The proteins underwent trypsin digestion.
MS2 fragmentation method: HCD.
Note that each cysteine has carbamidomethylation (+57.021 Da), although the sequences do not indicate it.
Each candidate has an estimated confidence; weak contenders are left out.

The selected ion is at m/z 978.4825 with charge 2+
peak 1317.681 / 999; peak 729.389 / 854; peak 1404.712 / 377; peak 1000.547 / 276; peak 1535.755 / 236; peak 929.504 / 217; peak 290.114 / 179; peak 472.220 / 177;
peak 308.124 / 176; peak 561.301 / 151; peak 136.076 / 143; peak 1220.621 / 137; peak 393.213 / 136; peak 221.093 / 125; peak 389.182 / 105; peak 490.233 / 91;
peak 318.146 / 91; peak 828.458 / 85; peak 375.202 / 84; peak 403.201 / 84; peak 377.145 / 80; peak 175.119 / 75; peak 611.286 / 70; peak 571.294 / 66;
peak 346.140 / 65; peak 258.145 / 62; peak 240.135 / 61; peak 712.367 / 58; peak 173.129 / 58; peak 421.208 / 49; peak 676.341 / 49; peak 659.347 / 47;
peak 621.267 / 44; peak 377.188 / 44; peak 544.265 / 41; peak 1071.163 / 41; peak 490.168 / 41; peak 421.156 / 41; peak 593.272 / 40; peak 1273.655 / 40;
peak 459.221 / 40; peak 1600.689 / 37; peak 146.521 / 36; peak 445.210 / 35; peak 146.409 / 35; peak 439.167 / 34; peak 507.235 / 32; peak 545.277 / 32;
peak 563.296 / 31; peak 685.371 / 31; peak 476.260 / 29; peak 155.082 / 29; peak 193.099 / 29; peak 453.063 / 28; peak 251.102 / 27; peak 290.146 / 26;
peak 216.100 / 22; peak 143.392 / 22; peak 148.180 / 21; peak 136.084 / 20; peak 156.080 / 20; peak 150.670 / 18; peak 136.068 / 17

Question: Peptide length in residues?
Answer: 19 residues long.

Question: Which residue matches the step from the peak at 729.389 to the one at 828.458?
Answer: They sit 99.069 apart, and that matches valine (V) (residue mass 99.068).

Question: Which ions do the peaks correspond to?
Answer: 175.119 [y1 +R] | 561.301 [y5] | 729.389 [y7 +PA] | 828.458 [y8 +V] | 929.504 [y9 +T] | 1000.547 [y10 +A] | 1220.621 [y12 +GY] | 1317.681 [y13 +P] | 659.347 [y13^2] | 1404.712 [y14 +S] | 1535.755 [y15 +M] | 221.093 [b2 +YG] | 308.124 [b3 +S] | 421.208 [b4 +I] | 712.367 [y7-NH3] | 290.114 [b3-H2O] | 403.201 [b4-H2O] | 621.267 [b6-H2O] | 193.099 [a2] | 393.213 [a4] | 155.082 [int. PG] | 240.135 [int. GSI-H2O] | 258.145 [int. GSI] | 318.146 [int. PGY] | 389.182 [int. PGYA] | 490.233 [int. PGYAT] | 136.076 [immonium Y]

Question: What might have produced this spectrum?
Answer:
1) YGSIMSPGYATVPAPTTSR | 0.99

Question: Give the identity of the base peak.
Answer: Ion y13 is the peak at m/z 1317.681: the last 13 residues (PGYATVPAPTTSR), charge 1+.